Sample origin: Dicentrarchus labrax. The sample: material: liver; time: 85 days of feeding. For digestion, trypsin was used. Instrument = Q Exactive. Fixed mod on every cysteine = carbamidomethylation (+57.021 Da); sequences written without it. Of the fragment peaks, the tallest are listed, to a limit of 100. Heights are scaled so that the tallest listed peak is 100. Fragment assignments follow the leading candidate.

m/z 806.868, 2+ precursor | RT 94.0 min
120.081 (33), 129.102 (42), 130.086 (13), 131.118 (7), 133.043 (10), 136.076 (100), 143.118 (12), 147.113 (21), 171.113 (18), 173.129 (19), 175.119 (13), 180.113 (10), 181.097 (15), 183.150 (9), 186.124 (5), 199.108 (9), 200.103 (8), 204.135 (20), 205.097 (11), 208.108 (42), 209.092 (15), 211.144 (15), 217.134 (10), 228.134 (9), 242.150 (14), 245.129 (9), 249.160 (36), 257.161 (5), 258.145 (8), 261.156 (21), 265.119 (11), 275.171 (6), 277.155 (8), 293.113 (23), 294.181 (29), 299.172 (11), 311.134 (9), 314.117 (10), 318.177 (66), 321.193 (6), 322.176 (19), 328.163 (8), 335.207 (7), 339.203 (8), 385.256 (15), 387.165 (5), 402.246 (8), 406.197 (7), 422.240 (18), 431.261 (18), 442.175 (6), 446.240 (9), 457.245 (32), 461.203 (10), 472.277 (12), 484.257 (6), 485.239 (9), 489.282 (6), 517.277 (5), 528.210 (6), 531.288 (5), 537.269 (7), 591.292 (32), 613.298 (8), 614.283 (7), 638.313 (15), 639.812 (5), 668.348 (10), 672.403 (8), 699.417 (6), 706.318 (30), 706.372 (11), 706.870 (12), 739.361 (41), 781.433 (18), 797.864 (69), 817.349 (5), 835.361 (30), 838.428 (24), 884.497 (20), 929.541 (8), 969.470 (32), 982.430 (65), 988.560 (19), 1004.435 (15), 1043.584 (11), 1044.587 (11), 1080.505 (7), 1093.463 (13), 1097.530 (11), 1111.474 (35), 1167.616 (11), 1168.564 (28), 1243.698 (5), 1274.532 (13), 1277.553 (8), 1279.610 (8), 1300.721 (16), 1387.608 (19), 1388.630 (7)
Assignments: 120.081 is F immonium | 129.102 is y1-H2O | 130.086 is y1-NH3 | 133.043 is C(cam) immonium | 136.076 is Y immonium | 143.118 is int(LG-CO) | 147.113 is y1 | 171.113 is int(LG) | 183.150 is int(PL-CO) | 186.124 is y2-H2O | 204.135 is y2 | 208.108 is b2-H2O | 209.092 is b2-NH3 | 211.144 is int(PL) | 228.134 is int(LGG) | 249.160 is int(LY-CO) | 261.156 is y3 | 265.119 is int(YE-CO) | 277.155 is int(LY) | 293.113 is int(YE) | 318.177 is y4 | 321.193 is b3-H2O | 322.176 is b3-NH3 | 339.203 is b3 | 406.197 is int(LYE) | 431.261 is y5 | 484.257 is b4-H2O | 485.239 is b4-NH3 | 591.292 is y6 | 613.298 is b5-H2O | 614.283 is b5-NH3 | 706.318 is y7 | 797.864 is p-H2O²⁺ | 817.349 is y8-H2O | 835.361 is y8 | 982.430 is y9 | 1004.435 is b8-H2O | 1093.463 is y10-H2O | 1111.474 is y10 | 1274.532 is y11 | 1277.553 is b10-H2O | 1387.608 is y12
Top hit: QPLYEFEDCLGGGK
Confidence in the match: 99%
Calculated mass: 1611.7239 Da
Explained intensity: 57%
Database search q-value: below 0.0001
Protein match: Ubiquitin-like modifier-activating enzyme ATG7 (ATG7, E6ZFB8)
Residues: 417-430
Species: Dicentrarchus labrax
Probable second peptide in the scan: TPIGSLNGSLSTVPLR, charge 2, m/z 806.46; its peaks: 175.119 is y1 | 199.108 is b2 | 385.256 is y3 | 672.403 is y6 | 929.541 is y9 | 1043.584 is y10 | 1243.698 is y12 | 1300.721 is y13